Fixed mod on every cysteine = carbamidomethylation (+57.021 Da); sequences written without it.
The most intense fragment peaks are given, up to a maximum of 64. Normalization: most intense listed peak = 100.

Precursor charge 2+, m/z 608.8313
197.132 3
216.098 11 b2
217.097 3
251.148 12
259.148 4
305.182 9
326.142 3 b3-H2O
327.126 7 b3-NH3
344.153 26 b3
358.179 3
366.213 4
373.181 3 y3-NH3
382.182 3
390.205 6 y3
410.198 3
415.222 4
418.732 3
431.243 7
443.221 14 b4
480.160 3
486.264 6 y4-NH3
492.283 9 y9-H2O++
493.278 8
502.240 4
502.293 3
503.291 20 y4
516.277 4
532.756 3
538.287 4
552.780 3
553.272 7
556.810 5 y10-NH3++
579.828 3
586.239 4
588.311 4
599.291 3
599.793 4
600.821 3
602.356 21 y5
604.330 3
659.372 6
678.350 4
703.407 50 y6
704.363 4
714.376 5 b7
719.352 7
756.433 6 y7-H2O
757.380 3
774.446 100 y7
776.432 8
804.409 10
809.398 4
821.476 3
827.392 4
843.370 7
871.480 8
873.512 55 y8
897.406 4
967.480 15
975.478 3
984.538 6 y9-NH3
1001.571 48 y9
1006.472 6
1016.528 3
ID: SQQVATVIQSR
Conf.: 99%
Matched intensity: 64%; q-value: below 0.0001; From protein: Vacuolar protein sorting-associated protein 35 (VPS35, Q96QK1); Position in protein: 329-339; Termini: one end was not made by the enzyme

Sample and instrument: Organism(s): Homo sapiens. Conditions of this sample: material: esophagogastric junction tissue. Proteins were digested with trypsin. Spectra were acquired on autoflex.